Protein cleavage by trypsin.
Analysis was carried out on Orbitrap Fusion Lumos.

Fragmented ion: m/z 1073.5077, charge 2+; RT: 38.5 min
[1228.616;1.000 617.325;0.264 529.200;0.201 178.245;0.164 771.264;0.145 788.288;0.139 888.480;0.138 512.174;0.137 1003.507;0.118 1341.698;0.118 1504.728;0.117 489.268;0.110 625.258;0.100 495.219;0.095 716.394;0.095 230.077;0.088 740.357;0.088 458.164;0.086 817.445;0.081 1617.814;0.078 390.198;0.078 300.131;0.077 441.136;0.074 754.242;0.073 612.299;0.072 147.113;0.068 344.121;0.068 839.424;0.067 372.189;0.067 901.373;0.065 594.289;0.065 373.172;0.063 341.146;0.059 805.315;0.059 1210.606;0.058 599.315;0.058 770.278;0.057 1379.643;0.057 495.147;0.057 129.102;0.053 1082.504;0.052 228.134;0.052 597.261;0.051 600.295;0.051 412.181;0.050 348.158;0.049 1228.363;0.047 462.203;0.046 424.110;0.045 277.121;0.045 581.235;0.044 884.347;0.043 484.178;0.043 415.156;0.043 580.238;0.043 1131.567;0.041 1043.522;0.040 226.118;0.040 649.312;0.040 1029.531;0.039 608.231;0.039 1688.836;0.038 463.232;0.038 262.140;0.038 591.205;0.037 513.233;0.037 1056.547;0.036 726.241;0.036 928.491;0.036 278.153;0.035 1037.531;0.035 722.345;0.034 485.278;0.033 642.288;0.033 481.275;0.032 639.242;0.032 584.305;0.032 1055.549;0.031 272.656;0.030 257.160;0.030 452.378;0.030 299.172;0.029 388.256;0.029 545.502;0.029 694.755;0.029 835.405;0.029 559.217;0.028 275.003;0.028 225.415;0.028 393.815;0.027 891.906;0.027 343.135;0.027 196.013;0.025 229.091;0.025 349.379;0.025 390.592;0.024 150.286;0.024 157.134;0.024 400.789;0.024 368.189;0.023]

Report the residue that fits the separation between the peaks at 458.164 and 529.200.
Measured gap 71.036 versus residue mass 71.037: a match to alanine (A).

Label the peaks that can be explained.
ion	m/z
y1+ +K	147.113
y2+ +D	262.140
y3+ +Q	390.198
y4+ +V	489.268
y5+ +Q	617.325
y6+ +V	716.394
y7+ +T	817.445
y8+ +A	888.480
y9+ +D	1003.507
y10+ +Q	1131.567
y11+ +P	1228.616
y12+ +I	1341.698
y13+ +M(diox)	1504.728
y14+ +L	1617.814
y15+ +A	1688.836
b2+ +ND	230.077
b3+ +N	344.121
b4+ +N	458.164
b5+ +A	529.200
b6+ +L	642.288
b7+ +M(diox)	805.315
y1-H2O+	129.102
y3-H2O+	372.189
y3-NH3+	373.172
y5-H2O+	599.315
y5-NH3+	600.295
y11-H2O+	1210.606
b4-NH3+	441.136
b5-NH3+	512.174
b6-NH3+	625.258
b7-NH3+	788.288
b8-NH3+	901.373
internal PQ	226.118
internal VQ	228.134
internal NN	229.091
internal LM(diox)	277.121
internal NAL	299.172
internal NNA	300.131
internal PQD	341.146
internal ALM(diox)	348.158
internal PQDA	412.181
internal DNNA	415.156
internal NALM(diox)	462.203
internal PQDAT	513.233
internal PQDATV	612.299

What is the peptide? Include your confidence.
NDNNALM(diox)IPQDATVQVQDK 90%